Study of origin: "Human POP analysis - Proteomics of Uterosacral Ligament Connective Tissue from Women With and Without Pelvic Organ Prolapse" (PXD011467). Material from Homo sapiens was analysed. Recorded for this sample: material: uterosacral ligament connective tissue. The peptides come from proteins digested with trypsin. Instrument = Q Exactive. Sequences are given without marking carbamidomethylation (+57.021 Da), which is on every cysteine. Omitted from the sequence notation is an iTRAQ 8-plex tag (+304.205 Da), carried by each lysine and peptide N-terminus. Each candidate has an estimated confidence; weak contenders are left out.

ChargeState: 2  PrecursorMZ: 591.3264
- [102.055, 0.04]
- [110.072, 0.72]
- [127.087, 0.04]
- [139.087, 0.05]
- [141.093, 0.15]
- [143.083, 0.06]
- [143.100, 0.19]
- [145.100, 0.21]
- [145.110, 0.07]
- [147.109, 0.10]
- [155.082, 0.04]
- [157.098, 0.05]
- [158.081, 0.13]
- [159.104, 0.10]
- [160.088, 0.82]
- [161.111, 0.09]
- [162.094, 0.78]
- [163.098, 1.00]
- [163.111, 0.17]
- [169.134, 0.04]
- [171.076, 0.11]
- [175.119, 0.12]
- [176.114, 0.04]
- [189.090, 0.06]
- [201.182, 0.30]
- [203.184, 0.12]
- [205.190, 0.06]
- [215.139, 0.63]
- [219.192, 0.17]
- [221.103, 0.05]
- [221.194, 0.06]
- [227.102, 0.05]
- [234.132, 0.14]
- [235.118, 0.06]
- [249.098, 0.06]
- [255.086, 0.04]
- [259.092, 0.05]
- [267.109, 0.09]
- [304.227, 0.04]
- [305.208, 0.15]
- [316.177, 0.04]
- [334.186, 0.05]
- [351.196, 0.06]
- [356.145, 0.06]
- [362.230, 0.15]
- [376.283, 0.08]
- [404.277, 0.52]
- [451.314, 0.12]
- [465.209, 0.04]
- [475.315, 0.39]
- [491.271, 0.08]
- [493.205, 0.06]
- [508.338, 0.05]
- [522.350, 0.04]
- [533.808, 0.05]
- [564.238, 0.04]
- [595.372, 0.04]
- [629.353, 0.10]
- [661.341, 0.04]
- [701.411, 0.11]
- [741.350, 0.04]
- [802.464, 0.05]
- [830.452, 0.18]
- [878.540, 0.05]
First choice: VAPEEHPV
Confidence: very high
Lower-ranked matches: none
Mods: only the fixed ones; Molecular formula: C46[13C]7H84N13[15N]O16; Monoisotopic mass: 1180.6395 Da; Backbone bonds with an ion: 5 of 7; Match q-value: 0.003; Neutral mass: 1180.638 Da; Termini: one end was not made by the enzyme; Order taken from the database: P3-E4, P7-V8
Explained peaks: Imm-E at 102.06 | Imm-H at 110.07 | y2 at 215.14 | y3-H2O at 334.19 | internal PEE at 356.15 | a1 at 376.28 | b1 at 404.28 | b2 at 475.32 | internal PEEH at 493.21 | b4 at 701.41 | b5 at 830.45